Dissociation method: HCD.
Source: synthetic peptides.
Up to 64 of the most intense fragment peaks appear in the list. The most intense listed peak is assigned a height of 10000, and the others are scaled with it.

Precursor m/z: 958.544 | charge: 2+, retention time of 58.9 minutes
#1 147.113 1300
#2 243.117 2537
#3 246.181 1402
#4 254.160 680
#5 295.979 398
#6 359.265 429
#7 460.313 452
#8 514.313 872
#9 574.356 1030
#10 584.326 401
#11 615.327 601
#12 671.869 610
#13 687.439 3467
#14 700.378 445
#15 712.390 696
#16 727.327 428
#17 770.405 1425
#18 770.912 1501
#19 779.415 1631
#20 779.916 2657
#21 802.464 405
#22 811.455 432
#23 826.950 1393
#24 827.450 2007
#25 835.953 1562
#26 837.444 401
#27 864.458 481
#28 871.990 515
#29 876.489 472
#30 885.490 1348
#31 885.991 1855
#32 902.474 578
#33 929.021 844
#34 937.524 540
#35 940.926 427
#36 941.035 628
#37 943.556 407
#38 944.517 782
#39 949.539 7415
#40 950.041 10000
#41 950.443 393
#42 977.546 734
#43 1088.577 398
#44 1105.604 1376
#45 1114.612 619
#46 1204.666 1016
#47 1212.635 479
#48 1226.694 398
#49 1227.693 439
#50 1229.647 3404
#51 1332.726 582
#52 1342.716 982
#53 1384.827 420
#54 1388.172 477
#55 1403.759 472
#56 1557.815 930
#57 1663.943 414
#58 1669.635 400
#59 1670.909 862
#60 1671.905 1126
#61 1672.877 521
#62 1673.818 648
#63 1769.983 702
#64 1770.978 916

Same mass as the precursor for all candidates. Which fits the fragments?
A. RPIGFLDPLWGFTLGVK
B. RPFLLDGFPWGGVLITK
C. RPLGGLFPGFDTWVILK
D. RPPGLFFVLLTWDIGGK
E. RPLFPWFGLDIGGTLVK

Option E, RPLFPWFGLDIGGTLVK.

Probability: 0.99
Identified fragments:
ion	m/z
precursor-H2O^2+ isotope	950.041
precursor-H2O^2+	949.539
y7	687.439
b10	1229.647
b14^2+ isotope	779.916
b15-NH3^2+	827.450
b16^2+ isotope	885.991
b14^2+	779.415
b15^2+	835.953
b14-H2O^2+ isotope	770.912
b14-H2O^2+	770.405
y2	246.181
b15-H2O^2+	826.950
b16^2+	885.490
y1	147.113
b15 isotope	1671.905
y6	574.356
b14	1557.815
b16 isotope	1770.978
b4	514.313
b15	1670.909
b7	944.517
b16	1769.983
b2	254.160
b9	1114.612
b11^2+	671.869
b10^2+	615.327
b16-H2O^2+	876.489
y4	460.313
b12^2+	700.378
y3	359.265
y8	802.464